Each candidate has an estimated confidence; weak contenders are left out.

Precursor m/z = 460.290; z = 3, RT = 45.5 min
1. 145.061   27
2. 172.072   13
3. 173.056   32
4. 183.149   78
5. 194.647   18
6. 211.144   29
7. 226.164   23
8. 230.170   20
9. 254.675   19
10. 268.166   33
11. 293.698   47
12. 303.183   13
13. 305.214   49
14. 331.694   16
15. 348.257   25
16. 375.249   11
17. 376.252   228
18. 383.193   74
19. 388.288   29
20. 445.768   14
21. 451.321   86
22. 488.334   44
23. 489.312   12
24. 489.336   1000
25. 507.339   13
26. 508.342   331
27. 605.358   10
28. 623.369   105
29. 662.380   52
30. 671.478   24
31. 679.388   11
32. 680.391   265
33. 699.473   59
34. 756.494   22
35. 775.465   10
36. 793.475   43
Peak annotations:
m/z 451.321: y1
m/z 226.164: y1++
m/z 508.342: y2
m/z 254.675: y2++
m/z 793.475: y5
m/z 445.768: y6++
m/z 489.336: b2
m/z 775.465: y5-H2O
m/z 383.193: PSTP internal
m/z 305.214: intact tag
Top candidate: [TMTpro]-LAPSTPGK[TMTpro] 85%
Molecular formula: C50[13C]14H109N11[15N]4O17 | Calculated monoisotopic mass: 1377.8477 Da | Intensity explained: 57% | Cleavages seen: 4 of 7 | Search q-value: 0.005 | Organism: Mus musculus

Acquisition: Sample origin: Mus musculus. The proteins underwent trypsin digestion. Dissociation method: HCD.